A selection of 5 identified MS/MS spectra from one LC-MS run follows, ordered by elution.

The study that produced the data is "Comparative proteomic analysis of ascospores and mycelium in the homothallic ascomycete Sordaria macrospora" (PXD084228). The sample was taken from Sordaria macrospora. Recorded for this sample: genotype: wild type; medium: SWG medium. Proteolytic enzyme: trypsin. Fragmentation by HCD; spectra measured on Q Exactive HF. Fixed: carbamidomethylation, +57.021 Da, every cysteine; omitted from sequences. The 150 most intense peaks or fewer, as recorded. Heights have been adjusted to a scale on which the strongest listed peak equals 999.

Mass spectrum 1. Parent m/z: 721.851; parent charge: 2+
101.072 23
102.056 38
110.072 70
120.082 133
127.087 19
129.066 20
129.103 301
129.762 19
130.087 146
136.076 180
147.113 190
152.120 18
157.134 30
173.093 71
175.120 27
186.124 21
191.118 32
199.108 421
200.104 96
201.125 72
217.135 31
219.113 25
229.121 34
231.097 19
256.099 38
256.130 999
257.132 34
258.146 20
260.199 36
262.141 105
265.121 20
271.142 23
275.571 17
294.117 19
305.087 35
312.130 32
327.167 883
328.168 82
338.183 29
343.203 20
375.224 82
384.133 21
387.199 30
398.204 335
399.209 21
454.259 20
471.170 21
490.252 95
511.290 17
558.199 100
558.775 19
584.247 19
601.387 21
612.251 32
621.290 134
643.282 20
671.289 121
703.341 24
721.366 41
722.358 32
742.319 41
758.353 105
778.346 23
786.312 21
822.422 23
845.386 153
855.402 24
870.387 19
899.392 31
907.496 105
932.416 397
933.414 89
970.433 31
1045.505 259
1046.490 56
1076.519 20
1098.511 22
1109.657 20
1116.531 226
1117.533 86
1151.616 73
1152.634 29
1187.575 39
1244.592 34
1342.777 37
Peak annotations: internal AG-CO (101.072), immonium H (110.072), internal AG (129.066), y1-H2O (129.103), y1-NH3 (130.087), y1 (147.113), b2 (199.108), internal AGA (200.104), internal IS (201.125), internal DI (229.121), b3 (256.130), b3 isotope (257.132), y2 (262.141), internal AGAA (271.142), internal SSH (312.130), b4 (327.167), b4 isotope (328.168), y3 (375.224), internal HMD (384.133), b5 (398.204), b5 isotope (399.209), internal SHMD (471.170), y4 (490.252), b6 (511.290), y10 2+ (558.775), y5 (621.290), y6 (758.353), y7 (845.386), y8 (932.416), y8 isotope (933.414), y9 (1045.505), y10 (1116.531), y10 isotope (1117.533), y11 (1187.575), y12 (1244.592)
Likeliest peptide: [Formyl]-VAGAAISSHMDIDK
Assignment confidence: 90%

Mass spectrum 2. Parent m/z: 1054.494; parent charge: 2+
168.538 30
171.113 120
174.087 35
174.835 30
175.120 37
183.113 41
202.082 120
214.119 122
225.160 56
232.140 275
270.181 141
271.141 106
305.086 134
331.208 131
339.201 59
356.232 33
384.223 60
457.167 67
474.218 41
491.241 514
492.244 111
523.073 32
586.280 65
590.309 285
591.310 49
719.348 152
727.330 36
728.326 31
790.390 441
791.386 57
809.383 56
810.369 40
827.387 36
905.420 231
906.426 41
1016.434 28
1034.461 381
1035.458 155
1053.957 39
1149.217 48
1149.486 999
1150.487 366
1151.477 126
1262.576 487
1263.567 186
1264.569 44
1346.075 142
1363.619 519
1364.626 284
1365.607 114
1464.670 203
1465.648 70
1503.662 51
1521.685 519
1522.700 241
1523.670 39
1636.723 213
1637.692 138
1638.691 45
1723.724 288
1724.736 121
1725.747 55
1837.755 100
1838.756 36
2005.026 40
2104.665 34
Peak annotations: b2 (171.113), internal NS-CO (174.087), y1 (175.120), internal NS (202.082), internal VN (214.119), y2 (232.140), b3 (270.181), internal GVN (271.141), y3 (331.208), a4 (356.232), b4 (384.223), y4-NH3 (474.218), y4 (491.241), y4 isotope (492.244), b6 (586.280), y5 (590.309), y5 isotope (591.310), y6 (719.348), b8-NH3 (727.330), y7 (790.390), y7 isotope (791.386), b9-H2O (827.387), y8 (905.420), y8 isotope (906.426), y9-H2O (1016.434), y9 (1034.461), y9 isotope (1035.458), y10 (1149.486), y10 isotope (1150.487), y11 (1262.576), y12 (1363.619), y12 isotope (1364.626), y13 (1464.670), y14-H2O (1503.662), y14 (1521.685), y14 isotope (1522.700), y15 (1636.723), y16 (1723.724), y16 isotope (1724.736), y16 2nd isotope (1725.747)
Likeliest peptide: LGVNSDGTTIDEDAEVCVGR selected as M+1
Assignment confidence: 99%

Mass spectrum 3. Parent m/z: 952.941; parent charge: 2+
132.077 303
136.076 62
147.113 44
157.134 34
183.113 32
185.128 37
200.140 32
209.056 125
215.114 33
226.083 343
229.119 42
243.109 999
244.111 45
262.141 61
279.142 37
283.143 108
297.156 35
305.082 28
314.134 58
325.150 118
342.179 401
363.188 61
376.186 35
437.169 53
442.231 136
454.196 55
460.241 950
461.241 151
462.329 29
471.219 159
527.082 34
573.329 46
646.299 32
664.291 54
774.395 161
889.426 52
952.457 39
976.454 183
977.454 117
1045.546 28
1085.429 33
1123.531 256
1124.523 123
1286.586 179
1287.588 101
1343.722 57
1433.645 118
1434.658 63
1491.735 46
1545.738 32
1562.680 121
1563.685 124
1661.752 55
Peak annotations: immonium Y (136.076), y1 (147.113), a2 (215.114), b2-NH3 (226.083), internal VE (229.119), b2 (243.109), b2 isotope (244.111), y2 (262.141), internal PTD (314.134), b3-NH3 (325.150), b3 (342.179), y3 (363.188), internal VEF (376.186), internal FSDS (437.169), y4-H2O (442.231), b4-NH3 (454.196), y4 (460.241), y4 isotope (461.241), b4 (471.219), y5 (573.329), y7 (774.395), y8 (889.426), y9 (976.454), y9 isotope (977.454), y10 (1123.531), y11 (1286.586), y11 isotope (1287.588), y12 (1433.645), y12 isotope (1434.658), y13 (1562.680), y13 isotope (1563.685), y14 (1661.752)
Likeliest peptide: NQVEFYFSDSNLPTDK selected as M+1
Assignment confidence: 99%

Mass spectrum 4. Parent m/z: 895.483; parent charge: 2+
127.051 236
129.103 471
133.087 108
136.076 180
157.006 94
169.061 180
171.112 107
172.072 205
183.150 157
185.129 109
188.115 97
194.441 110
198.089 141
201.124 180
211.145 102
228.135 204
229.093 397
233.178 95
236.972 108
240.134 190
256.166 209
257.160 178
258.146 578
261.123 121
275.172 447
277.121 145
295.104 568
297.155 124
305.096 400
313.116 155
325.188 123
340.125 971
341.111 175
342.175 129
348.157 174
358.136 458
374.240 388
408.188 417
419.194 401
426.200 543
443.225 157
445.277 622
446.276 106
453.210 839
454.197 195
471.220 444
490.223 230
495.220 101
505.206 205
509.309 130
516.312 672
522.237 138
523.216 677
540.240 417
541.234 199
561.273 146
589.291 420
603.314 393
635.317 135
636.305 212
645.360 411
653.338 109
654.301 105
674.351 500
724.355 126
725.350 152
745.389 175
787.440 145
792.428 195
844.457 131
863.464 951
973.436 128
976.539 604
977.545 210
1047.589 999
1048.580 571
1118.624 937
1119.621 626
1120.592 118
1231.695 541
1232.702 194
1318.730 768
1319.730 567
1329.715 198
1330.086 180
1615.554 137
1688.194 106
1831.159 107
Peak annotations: y1-H2O (129.103), b2-H2O (169.061), internal AV (171.112), internal GN (172.072), internal LA (185.129), internal LS (201.124), internal NL (228.135), internal GGN (229.093), internal LAA (256.166), y2-H2O (257.160), y2-NH3 (258.146), y2 (275.172), internal FE (277.121), b4-H2O (340.125), b4-NH3 (341.111), internal GGNL (342.175), internal AFE (348.157), b4 (358.136), y3 (374.240), internal AFEA (419.194), a5 (443.225), y4 (445.277), b5-H2O (453.210), b5-NH3 (454.197), b5 (471.220), y5 (516.312), b6-H2O (540.240), b6-NH3 (541.234), y6 (645.360), b7-NH3 (654.301), b8-H2O (724.355), b8-NH3 (725.350), y7 (792.428), y8 (863.464), y9 (976.539), y9 isotope (977.545), y10 (1047.589), y11 (1118.624), y11 isotope (1119.621), y12 (1231.695), y12 isotope (1232.702), y13 (1318.730), y13 isotope (1319.730)
Likeliest peptide: EGGNLSLAALAFEAAVQK selected as M+1
Assignment confidence: 99%

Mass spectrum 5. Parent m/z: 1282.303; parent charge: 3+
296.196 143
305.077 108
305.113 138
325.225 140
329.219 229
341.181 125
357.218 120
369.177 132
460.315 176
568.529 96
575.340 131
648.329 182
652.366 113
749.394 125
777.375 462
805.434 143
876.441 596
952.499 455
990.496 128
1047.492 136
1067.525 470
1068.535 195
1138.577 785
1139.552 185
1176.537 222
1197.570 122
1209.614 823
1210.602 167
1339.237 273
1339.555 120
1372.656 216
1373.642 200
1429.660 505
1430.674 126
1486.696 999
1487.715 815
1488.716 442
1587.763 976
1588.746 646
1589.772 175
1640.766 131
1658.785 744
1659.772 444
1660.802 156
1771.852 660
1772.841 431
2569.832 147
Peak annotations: internal PVV (296.196), a4 (329.219), b4 (357.218), internal DGPV (369.177), y4 (460.315), y5 (575.340), b6 (648.329), b7 (777.375), y7 (805.434), b8 (876.441), y8 (952.499), b9 (990.496), b10 (1047.492), y9 (1067.525), y9 isotope (1068.535), y10 (1138.577), b11 (1176.537), y11 (1209.614), y12 (1372.656), b13-H2O (1373.642), y13 (1429.660), y13 isotope (1430.674), y14 (1486.696), y15 (1587.763), b15-NH3 (1588.746), y31-H2O 2+ (1589.772), y16-H2O (1640.766), y16 (1658.785), y17 (1771.852), y17 isotope (1772.841)
Likeliest peptide: VTGVQYEVNGESQTLDGPVVLATGGYAADFTEDSLLK selected as M+1
Assignment confidence: 95%